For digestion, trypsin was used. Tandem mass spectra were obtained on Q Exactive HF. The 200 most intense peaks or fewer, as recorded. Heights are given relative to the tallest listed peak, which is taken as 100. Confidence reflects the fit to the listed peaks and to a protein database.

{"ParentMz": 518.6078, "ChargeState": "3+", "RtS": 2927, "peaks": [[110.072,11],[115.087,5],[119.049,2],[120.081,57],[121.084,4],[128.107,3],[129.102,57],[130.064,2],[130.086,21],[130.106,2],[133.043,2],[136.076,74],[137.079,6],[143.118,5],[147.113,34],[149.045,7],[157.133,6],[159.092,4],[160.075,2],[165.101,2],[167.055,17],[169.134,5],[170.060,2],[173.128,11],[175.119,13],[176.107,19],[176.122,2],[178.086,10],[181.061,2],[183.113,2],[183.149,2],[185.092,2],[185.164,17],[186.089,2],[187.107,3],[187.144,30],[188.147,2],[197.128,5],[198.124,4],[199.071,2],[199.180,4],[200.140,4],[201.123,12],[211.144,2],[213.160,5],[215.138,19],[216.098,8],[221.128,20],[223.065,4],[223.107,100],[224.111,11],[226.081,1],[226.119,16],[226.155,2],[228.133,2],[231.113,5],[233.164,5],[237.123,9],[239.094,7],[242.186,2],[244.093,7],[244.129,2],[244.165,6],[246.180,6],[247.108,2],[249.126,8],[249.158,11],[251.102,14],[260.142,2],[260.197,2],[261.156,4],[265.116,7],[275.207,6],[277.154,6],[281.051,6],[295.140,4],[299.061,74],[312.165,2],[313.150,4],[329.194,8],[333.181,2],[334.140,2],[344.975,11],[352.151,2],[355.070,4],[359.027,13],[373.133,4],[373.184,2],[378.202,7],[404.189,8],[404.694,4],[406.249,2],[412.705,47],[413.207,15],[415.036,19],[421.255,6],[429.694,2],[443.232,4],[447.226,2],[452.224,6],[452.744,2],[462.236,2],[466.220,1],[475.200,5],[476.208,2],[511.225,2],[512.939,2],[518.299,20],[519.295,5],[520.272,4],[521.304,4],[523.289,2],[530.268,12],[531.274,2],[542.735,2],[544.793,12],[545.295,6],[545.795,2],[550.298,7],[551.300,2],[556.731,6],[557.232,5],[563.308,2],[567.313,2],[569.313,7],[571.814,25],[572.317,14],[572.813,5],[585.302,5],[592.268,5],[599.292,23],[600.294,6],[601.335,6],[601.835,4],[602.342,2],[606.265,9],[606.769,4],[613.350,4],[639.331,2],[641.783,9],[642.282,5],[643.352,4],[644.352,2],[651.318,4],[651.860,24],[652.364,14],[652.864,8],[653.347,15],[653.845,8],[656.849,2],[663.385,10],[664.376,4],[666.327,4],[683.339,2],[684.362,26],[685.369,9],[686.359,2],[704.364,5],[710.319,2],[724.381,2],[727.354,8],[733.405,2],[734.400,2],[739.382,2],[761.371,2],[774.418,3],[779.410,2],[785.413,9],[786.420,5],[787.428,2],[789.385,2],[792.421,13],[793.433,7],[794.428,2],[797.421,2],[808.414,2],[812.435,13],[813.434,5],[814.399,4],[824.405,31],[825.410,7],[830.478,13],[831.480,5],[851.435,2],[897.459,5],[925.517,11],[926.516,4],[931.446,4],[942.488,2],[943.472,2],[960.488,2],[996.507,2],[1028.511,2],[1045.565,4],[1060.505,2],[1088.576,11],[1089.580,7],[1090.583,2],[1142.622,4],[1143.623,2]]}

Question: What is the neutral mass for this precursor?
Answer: In daltons, 1552.802, from (m/z − 1.00728) × 3.

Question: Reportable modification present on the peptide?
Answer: Negative.

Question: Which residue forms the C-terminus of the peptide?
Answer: K, lysine.

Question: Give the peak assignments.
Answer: 120.081 [immonium F] | 121.084 [immonium F iso1] | 129.102 [y1-H2O] | 130.086 [y1-NH3] | 130.106 [y1-H2O iso1] | 136.076 [immonium Y] | 137.079 [immonium Y iso1] | 147.113 [y1] | 221.128 [a2] | 231.113 [b2-H2O] | 246.180 [y2] | 295.140 [internal PSQ-H2O] | 313.150 [internal PSQ] | 523.289 [y9++] | 571.814 [y10++] | 572.317 [y10++ iso1] | 572.813 [y10++ iso2] | 585.302 [internal PKDMI] | 653.347 [y11++] | 653.845 [y11++ iso1] | 830.478 [y7] | 831.480 [y7 iso1] | 1045.565 [y9] | 1142.622 [y10] | 1143.623 [y10 iso1]

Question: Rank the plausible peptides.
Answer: FTYPSQPKDMIVK
Chance of being right: 90%
Likely co-fragmented peptide: SYTLYLKDYMKK, charge 3, m/z 518.27; its peaks: 251.102 [b2] | 275.207 [y2] | 352.151 [b3] | 406.249 [y3] | 569.313 [y4] | 812.435 [y6] | 925.517 [y7] | 1088.576 [y8]